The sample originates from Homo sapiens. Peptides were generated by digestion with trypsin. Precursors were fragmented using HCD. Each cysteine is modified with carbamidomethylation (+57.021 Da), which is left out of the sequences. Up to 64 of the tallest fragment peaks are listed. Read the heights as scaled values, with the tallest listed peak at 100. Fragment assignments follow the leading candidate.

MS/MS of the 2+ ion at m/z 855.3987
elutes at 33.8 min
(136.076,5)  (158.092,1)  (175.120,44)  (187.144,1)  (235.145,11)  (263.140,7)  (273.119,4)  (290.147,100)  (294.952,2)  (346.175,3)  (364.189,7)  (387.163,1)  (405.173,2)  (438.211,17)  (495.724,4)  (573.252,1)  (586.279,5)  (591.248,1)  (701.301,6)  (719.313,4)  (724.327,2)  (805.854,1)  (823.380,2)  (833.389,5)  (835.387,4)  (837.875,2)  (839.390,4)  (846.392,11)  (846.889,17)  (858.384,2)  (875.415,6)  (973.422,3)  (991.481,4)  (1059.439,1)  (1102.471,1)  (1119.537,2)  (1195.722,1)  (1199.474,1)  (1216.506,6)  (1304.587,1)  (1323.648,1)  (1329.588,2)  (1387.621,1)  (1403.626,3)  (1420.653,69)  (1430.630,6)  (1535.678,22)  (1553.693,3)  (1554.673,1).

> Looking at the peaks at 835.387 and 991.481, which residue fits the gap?
Gap of 156.094 observed, consistent with residue mass 156.101 for arginine (R).

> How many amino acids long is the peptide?
A total of 13 residues.

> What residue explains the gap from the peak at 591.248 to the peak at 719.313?
Taking the difference yields 128.065, in agreement with glutamine (Q), residue mass 128.059.

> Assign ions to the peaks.
175.120 (y1), 290.147 (y2), 405.173 (y3), 591.248 (y4), 719.313 (y5), 875.415 (y6), 438.211 (y6++), 495.724 (y7++), 724.327 (y11++), 263.140 (b2), 364.189 (b3), 835.387 (b7), 991.481 (b8), 1119.537 (b9), 1420.653 (b11), 1535.678 (b12), 158.092 (y1-NH3), 273.119 (y2-NH3), 387.163 (y3-H2O), 701.301 (y5-H2O), 858.384 (y6-NH3), 973.422 (y7-NH3), 1216.506 (y9-NH3), 1329.588 (y10-NH3), 1430.630 (y11-NH3), 346.175 (b3-H2O), 1403.626 (b11-NH3), 235.145 (a2), 846.392 (p-H2O++), 846.889 (p-NH3++), 586.279 (internal DRQW), 136.076 (imm(Y))

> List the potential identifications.
VYTLNEDRQWDDR
Probability correct: 99%